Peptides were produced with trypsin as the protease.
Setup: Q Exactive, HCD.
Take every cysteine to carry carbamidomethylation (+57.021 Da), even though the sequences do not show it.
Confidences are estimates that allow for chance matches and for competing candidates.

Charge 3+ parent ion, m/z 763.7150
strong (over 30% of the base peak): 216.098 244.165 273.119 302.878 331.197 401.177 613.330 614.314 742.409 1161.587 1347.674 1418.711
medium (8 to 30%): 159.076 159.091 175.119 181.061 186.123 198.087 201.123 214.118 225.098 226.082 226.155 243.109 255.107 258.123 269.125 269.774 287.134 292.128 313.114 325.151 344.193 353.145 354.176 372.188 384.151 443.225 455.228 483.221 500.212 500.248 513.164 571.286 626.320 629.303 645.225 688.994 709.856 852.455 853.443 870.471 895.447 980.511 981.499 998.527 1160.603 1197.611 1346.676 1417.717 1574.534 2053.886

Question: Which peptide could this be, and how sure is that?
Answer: ASQNVGTNVAWYQQKPGQ[Deamidated]SPK
Confidence: 0.95

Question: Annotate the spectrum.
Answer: y2 244.165; y3 331.197; y6 614.314; y7 742.409; y8 870.471; y9 998.527; y10 1161.587; y11 1347.674; y12 1418.711; y12(2+) 709.856; y16(2+) 895.447; b2 159.076; b3 287.134; b4 401.177; b5 500.248; y2-18 226.155; y8-18 852.455; y8-17 853.443; y9-18 980.511; y9-17 981.499; b3-18 269.125; b4-17 384.151; b5-17 483.221; int NV-28 186.123; int SQ-18 198.087; int NV 214.118; int SQ 216.098; int QN 243.109; int GTN-18 255.107; int AW 258.123; int GTN 273.119; int YQ 292.128; int NVGT 372.188; Imm-W 159.091